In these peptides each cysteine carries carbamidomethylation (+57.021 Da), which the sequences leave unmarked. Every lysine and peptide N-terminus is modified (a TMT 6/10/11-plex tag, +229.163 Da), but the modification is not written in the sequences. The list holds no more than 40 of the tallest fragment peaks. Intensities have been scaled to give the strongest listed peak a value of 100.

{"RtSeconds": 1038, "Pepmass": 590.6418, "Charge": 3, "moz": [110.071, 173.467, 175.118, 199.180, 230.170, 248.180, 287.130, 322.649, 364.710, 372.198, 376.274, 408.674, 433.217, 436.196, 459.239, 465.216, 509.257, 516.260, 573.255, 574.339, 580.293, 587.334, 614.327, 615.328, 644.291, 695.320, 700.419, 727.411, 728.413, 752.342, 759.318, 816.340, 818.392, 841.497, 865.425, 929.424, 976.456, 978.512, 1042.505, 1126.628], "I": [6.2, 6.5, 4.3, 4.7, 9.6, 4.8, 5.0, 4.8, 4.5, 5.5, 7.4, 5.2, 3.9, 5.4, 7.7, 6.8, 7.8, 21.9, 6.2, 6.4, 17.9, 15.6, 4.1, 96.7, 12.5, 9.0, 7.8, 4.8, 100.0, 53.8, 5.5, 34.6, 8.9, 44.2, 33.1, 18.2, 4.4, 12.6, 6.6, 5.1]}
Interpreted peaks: 110.071 is Imm-H, 175.118 is y1, 230.170 is tag ion, 287.130 is y4++, 322.649 is y5++, 372.198 is y3-CH4SO, 408.674 is y7++, 433.217 is y8-CH4SO++, 436.196 is y3, 459.239 is b2, 465.216 is y8++, 509.257 is y4-CH4SO, 516.260 is b3, 573.255 is y4, 580.293 is y5-CH4SO, 587.334 is a4, 615.328 is b4, 644.291 is y5, 695.320 is y6-CH4SO, 700.419 is a5, 728.413 is b5, 752.342 is y7-CH4SO, 759.318 is y6, 816.340 is y7, 841.497 is b6, 865.425 is y8-CH4SO, 929.424 is y8, 978.512 is y9-CH4SO, 1042.505 is y9, 1126.628 is b9
First choice: NDGVILLGDAHNM[Oxidation]R
Assignment confidence: 0.99
Not ruled out: none
Elemental formula: C71[13C]4H125N22[15N]O24S; Precursor error: -3.2 ppm; Source protein: Squalene monooxygenase (CTHT_0032780, G0S5A1); Position in protein: 323-336; Organism: Chaetomium thermophilum; Measured neutral mass: 1768.904 Da; Residues the ladder does not order: N1-D2, N12-M13

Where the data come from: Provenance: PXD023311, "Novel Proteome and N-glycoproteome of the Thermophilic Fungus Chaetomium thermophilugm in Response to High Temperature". The specimen is from Thermochaetoides thermophila. Conditions of this sample: strain: CGMCC 3.17990; material: mycelium; medium: CCM medium; time: 3 days growth; temperature: 30, 50 and 55 °C mixed in one TMT set; fraction: 14. The digesting enzyme was trypsin. Run on Q Exactive Plus, fragmented with HCD.